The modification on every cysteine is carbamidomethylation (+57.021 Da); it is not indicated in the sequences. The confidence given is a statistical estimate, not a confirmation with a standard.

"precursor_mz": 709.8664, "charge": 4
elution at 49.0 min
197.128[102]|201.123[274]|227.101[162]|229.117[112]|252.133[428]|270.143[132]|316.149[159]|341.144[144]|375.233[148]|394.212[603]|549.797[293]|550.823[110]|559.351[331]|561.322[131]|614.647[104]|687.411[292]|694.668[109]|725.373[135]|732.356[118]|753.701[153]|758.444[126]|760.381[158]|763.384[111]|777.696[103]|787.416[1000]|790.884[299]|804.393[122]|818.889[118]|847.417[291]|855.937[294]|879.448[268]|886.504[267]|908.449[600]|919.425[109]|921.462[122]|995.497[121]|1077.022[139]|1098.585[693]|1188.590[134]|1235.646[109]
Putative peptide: LSDLQKEAEKLESEHPDQAQAILSR at M+1
Match confidence: 0.85
Could also be: none
PTMs: none
Backbone bonds with an ion: 12 of 24
Protein's organism: Homo sapiens
Precursor neutral mass: 2835.436 Da (M+1 peak)
Order not fixed by the main ion series: L1-S2, L4-Q5, K6-K10, E12-E14, P16-D17, A21-I22, L23-R25
Peak identities:
197.128[102] "unassigned"|201.123[274] "b2"|227.101[162] "unassigned"|229.117[112] "unassigned"|252.133[428] "unassigned"|270.143[132] "unassigned"|316.149[159] "b3"|341.144[144] "internal PDQ"|375.233[148] "y3"|394.212[603] "unassigned"|549.797[293] "y10++"|550.823[110] "unassigned"|559.351[331] "y5"|561.322[131] "unassigned"|614.647[104] "unassigned"|687.411[292] "y6"|694.668[109] "unassigned"|725.373[135] "unassigned"|732.356[118] "unassigned"|753.701[153] "unassigned"|758.444[126] "y7"|760.381[158] "y20+++"|763.384[111] "unassigned"|777.696[103] "unassigned"|787.416[1000] "unassigned"|790.884[299] "y14++"|804.393[122] "unassigned"|818.889[118] "unassigned"|847.417[291] "y15++"|855.937[294] "unassigned"|879.448[268] "unassigned"|886.504[267] "y8"|908.449[600] "unassigned"|919.425[109] "unassigned"|921.462[122] "unassigned"|995.497[121] "unassigned"|1077.022[139] "unassigned"|1098.585[693] "y10"|1188.590[134] "unassigned"|1235.646[109] "y11"

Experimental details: The sample was obtained from Homo sapiens. Conditions of this sample: strain: MDA-MB-231; material: conditioned medium (secretome); method: SILAC, Q Exactive. Enzyme used for proteolysis: trypsin. Fragmentation method: HCD.